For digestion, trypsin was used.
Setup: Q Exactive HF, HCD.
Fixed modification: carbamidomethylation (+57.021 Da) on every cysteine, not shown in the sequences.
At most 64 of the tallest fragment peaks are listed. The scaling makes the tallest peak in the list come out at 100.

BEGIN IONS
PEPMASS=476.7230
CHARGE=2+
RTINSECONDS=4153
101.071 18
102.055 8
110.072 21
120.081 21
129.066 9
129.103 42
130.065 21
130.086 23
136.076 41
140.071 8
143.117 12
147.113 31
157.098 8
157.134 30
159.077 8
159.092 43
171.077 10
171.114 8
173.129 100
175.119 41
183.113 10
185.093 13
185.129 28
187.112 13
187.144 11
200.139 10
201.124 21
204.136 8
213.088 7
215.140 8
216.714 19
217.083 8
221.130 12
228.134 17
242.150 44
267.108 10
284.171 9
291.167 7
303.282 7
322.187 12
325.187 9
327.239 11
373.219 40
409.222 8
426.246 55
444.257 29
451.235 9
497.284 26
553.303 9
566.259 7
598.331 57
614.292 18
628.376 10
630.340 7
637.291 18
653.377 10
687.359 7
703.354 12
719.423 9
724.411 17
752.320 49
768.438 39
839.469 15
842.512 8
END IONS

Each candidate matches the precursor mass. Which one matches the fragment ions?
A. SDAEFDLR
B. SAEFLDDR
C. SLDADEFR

Choice C, SLDADEFR.

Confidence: confident
What each peak is: 102.06 E immonium, 120.08 F immonium, 173.13 a2+, 175.12 y1+, 183.11 b2-H2O+, 201.12 b2+, 322.19 y2+, 451.24 y3+, 566.26 y4+, 637.29 y5+, 752.32 y6+